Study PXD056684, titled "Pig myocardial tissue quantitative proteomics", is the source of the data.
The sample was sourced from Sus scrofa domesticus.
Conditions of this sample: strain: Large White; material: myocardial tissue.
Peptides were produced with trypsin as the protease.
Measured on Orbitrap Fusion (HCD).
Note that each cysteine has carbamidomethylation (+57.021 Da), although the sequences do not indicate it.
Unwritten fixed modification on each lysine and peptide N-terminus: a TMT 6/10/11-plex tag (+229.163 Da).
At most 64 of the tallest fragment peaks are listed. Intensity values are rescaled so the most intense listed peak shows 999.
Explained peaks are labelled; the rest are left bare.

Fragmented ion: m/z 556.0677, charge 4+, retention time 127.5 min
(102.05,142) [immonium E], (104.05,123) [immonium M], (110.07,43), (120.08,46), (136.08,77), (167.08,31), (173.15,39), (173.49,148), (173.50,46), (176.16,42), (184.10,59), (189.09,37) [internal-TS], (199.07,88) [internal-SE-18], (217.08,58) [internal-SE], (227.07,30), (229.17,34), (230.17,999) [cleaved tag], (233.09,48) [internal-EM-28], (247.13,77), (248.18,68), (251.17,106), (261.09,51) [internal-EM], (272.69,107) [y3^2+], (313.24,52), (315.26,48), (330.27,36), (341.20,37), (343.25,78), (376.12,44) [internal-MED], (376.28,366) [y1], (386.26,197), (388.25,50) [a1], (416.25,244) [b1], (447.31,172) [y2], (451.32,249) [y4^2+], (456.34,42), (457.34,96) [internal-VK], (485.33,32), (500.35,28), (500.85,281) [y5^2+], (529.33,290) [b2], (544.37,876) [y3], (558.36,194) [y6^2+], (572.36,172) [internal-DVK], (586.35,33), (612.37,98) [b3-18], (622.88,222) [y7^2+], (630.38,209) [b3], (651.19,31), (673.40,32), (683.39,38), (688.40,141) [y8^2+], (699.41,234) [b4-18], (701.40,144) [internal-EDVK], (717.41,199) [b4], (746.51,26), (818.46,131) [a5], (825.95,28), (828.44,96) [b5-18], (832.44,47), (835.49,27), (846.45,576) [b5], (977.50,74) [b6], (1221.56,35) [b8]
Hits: {"WLTSEMEDVKPAK": "almost certain"}
PTMs: only the fixed ones
Elemental formula: C92[13C]12H168N19[15N]3O28S
Precursor mass error: -0.7 ppm
Intensity explained: 80%
Order not fixed by the main ion series: none